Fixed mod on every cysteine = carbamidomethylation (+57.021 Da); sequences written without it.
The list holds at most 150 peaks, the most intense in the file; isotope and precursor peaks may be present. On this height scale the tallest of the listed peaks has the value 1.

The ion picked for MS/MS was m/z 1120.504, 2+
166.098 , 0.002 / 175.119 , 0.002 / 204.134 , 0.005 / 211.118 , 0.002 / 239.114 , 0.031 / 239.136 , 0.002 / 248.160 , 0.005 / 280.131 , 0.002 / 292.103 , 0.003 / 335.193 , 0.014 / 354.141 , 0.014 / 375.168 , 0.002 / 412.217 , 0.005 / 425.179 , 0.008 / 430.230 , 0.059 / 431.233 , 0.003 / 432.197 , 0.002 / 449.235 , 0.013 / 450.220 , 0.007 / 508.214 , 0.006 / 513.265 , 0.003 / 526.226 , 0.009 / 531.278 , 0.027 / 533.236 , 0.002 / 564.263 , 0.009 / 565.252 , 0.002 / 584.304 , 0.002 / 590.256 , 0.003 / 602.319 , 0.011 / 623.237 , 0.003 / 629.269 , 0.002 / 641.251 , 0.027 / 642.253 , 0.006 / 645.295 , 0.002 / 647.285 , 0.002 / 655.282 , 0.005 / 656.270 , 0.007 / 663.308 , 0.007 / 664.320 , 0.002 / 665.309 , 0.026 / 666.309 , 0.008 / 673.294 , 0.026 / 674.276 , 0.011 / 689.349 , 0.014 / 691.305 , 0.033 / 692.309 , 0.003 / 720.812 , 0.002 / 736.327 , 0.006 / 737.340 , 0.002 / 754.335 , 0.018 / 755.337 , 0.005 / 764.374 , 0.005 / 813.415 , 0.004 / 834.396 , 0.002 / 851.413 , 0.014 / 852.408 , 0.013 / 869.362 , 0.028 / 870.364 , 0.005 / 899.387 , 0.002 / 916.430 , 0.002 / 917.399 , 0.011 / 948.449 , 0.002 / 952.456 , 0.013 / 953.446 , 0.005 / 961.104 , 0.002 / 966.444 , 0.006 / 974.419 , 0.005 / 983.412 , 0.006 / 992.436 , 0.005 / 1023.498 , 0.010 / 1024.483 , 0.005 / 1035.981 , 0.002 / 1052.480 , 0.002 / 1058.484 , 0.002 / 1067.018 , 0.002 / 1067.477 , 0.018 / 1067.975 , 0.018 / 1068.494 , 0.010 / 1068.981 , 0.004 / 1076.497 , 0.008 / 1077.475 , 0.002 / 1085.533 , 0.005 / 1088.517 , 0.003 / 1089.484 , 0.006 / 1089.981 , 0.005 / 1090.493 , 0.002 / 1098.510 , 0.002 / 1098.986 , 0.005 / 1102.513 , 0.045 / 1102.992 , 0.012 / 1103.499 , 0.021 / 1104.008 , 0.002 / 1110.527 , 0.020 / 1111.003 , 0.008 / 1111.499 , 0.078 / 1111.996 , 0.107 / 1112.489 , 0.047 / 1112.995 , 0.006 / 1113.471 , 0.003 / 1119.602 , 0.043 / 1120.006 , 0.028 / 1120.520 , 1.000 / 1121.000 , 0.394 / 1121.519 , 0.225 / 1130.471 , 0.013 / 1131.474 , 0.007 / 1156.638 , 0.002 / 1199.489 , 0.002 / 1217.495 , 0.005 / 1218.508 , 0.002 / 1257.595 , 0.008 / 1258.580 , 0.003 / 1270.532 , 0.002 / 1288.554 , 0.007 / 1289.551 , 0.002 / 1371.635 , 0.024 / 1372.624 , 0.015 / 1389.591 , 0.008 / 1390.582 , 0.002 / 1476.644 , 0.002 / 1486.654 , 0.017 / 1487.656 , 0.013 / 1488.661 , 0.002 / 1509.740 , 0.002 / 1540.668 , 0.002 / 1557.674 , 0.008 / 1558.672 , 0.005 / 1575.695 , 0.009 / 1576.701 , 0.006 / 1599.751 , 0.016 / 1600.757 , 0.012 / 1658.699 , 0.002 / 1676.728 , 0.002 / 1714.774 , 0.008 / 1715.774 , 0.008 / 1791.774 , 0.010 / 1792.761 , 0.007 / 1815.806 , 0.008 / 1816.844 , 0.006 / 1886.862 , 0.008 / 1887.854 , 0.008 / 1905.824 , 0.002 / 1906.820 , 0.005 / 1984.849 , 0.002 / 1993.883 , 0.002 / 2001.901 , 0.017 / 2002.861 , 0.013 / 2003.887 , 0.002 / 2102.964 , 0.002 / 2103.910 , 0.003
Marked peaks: a2 211.118; b2 239.114; y2 248.160; y3 335.193; b3 354.141; b4 425.179; y4 449.235; b5-H2O 508.214; b5 526.226; y5 564.263; b6-H2O 623.237; b6 641.251; b6 13C 642.253; y6 665.309; y6 13C 666.309; b7-H2O 736.327; b7 754.335; b7 13C 755.337; y7 764.374; y8-NH3 834.396; y8 851.413; b8 869.362; b8 13C 870.364; y9 952.456; b9 983.412; y19-H2O 2+ 992.436; y10 1023.498; y11 1110.527; precursor-H2O 2+ 1111.499; precursor-H2O 2+ 13C 1111.996; precursor-H2O 2+ 13C2 1112.489; precursor-H2O 2+ 13C3 1112.995; b10 1130.471; b10 13C 1131.474; b11-H2O 1199.489; b11 1217.495; b11 13C 1218.508; y12 1257.595; b12-H2O 1270.532; b12 1288.554; b12 13C 1289.551; y13 1371.635; b13 1389.591; b14 1476.644; y14 1486.654; y14 13C 1487.656; y14 13C2 1488.661; b15-H2O 1557.674; b15-H2O 13C 1558.672; b15 1575.695; b15 13C 1576.701; y15 1599.751; y15 13C 1600.757; b16 1676.728; y16 1714.774; y16 13C 1715.774; b17 1791.774; y17 1815.806; y18 1886.862; y18 13C 1887.854; b18 1905.824; y19-NH3 1984.849; y19 2001.901; y20 2102.964
Hits:
  HTDATDIDNFSATSVTN[Deamidated]NSTK, probability 0.80
  HTDATDIDNFSATSVTNN[Deamidated]STK, probability 0.15

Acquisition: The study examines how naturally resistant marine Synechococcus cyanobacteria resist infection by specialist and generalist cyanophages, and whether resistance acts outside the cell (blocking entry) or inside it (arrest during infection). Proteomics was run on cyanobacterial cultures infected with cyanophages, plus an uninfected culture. Sample details: organism: Synechococcus; treatment: cyanophage infection. Proteins were proteolysed with trypsin. MS2 spectra: HCD, acquired on Q Exactive.